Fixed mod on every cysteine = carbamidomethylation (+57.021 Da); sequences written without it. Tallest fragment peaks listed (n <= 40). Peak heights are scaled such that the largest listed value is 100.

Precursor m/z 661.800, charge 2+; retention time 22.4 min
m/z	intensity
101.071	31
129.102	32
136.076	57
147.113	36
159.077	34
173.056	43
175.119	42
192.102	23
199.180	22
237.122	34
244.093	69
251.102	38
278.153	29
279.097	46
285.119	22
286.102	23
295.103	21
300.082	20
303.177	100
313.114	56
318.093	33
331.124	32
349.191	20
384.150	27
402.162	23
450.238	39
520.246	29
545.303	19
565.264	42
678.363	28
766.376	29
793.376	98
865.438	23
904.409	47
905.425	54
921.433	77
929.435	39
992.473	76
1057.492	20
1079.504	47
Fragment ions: y1 +K = 147.11; y2 +M = 278.15; y3 +A = 349.19; y4 +T = 450.24; y5 +D = 565.26; y7 +DI = 793.38; y8 +Q = 921.43; y9 +A = 992.47; y10 +S = 1079.50; b2 +GD = 173.06; b3 +A = 244.09; b4 +S = 331.12; b5 +A = 402.16; y1-H2O = 129.10; y8-NH3 = 904.41; b4-H2O = 313.11; b5-H2O = 384.15; internal AS = 159.08; imm. Q = 101.07
First choice: GDASAQDIDTAMK
Match probability: 99%
Modifications: none | Elemental formula: C52H87N15O23S | Monoisotopic mass: 1321.5820 Da | Share of listed intensity explained: 54% | Cleavages seen: 10 of 12 | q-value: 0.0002 | Protein match: 3-hydroxyacyl-CoA dehydrogenase (PSYICH_LOCUS1880, A0A9P0CG67) | Taxon: Psylliodes chrysocephalus | Measured neutral mass: 1321.585 Da

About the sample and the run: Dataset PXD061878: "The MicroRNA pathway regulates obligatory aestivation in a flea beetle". This sample is of Psylliodes chrysocephalus origin. Sample details: material: whole body, adult females (pool of 4). Protein cleavage by trypsin. MS/MS on Q Exactive, fragmentation by HCD.